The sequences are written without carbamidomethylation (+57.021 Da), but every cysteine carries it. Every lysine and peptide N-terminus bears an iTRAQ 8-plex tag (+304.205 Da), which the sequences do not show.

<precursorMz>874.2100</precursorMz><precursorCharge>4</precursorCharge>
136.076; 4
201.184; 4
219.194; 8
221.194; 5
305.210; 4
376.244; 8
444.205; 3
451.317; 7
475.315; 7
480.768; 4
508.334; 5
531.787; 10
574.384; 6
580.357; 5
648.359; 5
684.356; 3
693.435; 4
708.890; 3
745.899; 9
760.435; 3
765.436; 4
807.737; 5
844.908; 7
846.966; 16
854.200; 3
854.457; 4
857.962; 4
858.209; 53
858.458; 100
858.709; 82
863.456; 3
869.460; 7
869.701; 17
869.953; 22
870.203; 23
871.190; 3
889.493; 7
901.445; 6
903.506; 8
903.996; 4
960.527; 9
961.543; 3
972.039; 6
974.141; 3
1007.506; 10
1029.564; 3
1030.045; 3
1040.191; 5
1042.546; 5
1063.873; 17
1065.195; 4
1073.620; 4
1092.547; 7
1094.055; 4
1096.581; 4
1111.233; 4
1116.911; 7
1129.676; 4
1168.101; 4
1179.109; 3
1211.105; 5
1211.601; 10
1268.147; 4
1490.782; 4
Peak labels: 451.32 -> y1, 508.33 -> y2, 708.89 -> y9++, 765.44 -> y10++, 846.97 -> y11++, 903.51 -> y12++, 972.04 -> y13++, 648.36 -> y13+++, 1029.56 -> y14++, 1094.06 -> y15++, 1211.11 -> y17++, 807.74 -> y17+++, 974.14 -> y22+++, 1040.19 -> y24+++, 376.24 -> b1, 475.32 -> b2, 574.38 -> b3, 889.49 -> b6, 960.53 -> b7, 1073.62 -> b8, 844.91 -> b13++, 901.45 -> b14++, 1179.11 -> y17-CH4SO++, 858.21 -> precursor-CH4SO++++, 869.70 -> precursor-H2O++++, 869.95 -> precursor-NH3++++, 136.08 -> immonium Y, 305.21 -> whole tag, 858.46 -> precursor-CH4SO++++ 13C, 858.71 -> precursor-CH4SO++++ 13C2, 870.20 -> precursor-NH3++++ 13C, 1211.60 -> y17++ 13C
Potential peptides:
  AVVGEEALSM[Oxidation]EDHLYLSFLERFEGK | 99%
Elemental formula: C143[13C]14H245N37[15N]2O48S
Calculated mass: 3492.8060 Da
Error: +1.4 ppm
Share of listed intensity explained: 73%
Backbone bonds with an ion: 15 of 24
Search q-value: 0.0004
Source protein: Vacuolar proton pump subunit B (PHATRDRAFT_24978, B7FQQ8)
Protein positions: 422-446
Neutral mass: 3492.811 Da

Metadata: Sampled organism(s): Phaeodactylum tricornutum. Recorded for this sample: material: cells. Enzyme used for proteolysis: trypsin. For these measurements the instrument was LTQ Orbitrap Velos.